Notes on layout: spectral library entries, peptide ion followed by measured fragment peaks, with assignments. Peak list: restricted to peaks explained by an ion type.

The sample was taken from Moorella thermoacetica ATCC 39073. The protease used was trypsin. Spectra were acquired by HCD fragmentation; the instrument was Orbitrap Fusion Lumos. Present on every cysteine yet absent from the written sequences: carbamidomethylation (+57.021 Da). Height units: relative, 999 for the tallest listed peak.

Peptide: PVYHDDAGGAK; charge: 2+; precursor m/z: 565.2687
110.072 174 immonium H
129.102 296 y1-H2O
130.086 171 y1-NH3
136.076 119 immonium Y
147.113 228 y1
169.134 999 a2
197.129 478 b2
200.139 39 y2-H2O
218.150 79 y2
253.094 66 int HD
273.134 107 int YH-CO
275.172 59 y3
301.130 201 int YH
332.194 102 y4
360.193 79 b3
364.156 33 b6^2+
368.120 68 int HDD
376.670 14 y8-H2O^2+
385.675 501 y8^2+
400.198 20 int VYH
403.230 303 y5
416.154 70 int YHD
428.189 56 b8^2+
439.155 54 int HDDA
456.697 16 b9^2+
458.204 21 y9-H2O^2+
458.696 22 y9-NH3^2+
467.208 329 y9^2+
469.258 46 a4
497.250 26 b4
516.741 119 y10^2+
518.257 234 y6
531.185 75 int YHDD
612.274 33 b5
615.275 17 y7-H2O
633.284 591 y7
709.293 14 b6-H2O
727.304 58 b6
752.338 76 y8-H2O
770.343 628 y8
780.331 19 b7-H2O
798.336 24 b7
855.364 16 b8
912.384 90 b9
915.395 57 y9-H2O
933.406 722 y9
955.425 30 a10
983.417 52 b10
1014.461 14 y10-H2O
1032.475 119 y10
Reliability: high

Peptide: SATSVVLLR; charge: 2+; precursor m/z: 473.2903
131.082 439 a2
158.093 71 y1-NH3
159.077 336 b2
159.113 42 int SV-CO
161.092 77 int TS-CO
171.077 74 int TS-H2O
173.093 43 int AT
175.119 453 y1
187.108 118 int SV
189.087 83 int TS
242.114 84 b3-H2O
260.125 48 b3
271.176 78 y2-NH3
288.204 148 y2
329.146 101 b4-H2O
384.261 57 y3-NH3
385.252 95 y7-H2O^2+
401.288 305 y3
420.768 91 y8-H2O^2+
428.220 61 b5-H2O
464.287 63 precursor-H2O^2+
500.356 999 y4
599.425 583 y5
686.457 842 y6
769.492 42 y7-H2O
787.505 783 y7
Reliability: high